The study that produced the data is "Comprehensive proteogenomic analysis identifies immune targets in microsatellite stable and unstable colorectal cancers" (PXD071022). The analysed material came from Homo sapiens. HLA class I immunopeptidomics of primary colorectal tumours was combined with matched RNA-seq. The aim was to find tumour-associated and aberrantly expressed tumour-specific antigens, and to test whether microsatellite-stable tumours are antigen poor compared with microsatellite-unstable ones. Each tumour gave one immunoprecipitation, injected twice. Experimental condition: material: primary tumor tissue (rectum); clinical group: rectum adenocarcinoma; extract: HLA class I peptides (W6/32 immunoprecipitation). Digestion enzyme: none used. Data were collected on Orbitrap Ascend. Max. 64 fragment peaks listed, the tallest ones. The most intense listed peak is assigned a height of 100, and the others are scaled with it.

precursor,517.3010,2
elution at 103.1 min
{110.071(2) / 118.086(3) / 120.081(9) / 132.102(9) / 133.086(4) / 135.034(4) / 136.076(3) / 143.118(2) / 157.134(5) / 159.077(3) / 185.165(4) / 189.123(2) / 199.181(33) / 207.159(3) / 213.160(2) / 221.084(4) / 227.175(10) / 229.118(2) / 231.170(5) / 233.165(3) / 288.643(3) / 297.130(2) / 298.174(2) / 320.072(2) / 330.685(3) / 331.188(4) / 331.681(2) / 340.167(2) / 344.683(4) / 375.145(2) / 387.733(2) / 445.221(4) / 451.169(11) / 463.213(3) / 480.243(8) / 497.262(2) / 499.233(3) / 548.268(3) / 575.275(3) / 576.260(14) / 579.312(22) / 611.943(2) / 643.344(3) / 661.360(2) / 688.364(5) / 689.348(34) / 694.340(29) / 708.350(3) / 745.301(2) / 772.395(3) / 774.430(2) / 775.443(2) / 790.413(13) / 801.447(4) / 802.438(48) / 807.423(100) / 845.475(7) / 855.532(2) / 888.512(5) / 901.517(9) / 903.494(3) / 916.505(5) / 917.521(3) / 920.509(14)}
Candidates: {"LLIFTEGAAV": "99%"}
Calculated mass: 1032.5855 Da; Mass error: +1.8 ppm; Bonds covered: 5 of 9; From protein: Olfactory receptor 1K1 (OR1K1, Q8NGR3); Position in protein: 198-207; Taxon: Homo sapiens; Observed mass: 1032.587 Da
Identified fragments: y1+ = 118.086; imm(F) = 120.081; y2+ = 189.123; a2+ = 199.181; b2+ = 227.175; y7+ = 694.340; y8+ = 807.423; b8+ = 845.475; a9+ = 888.512; b9+ = 916.505; y9+ = 920.509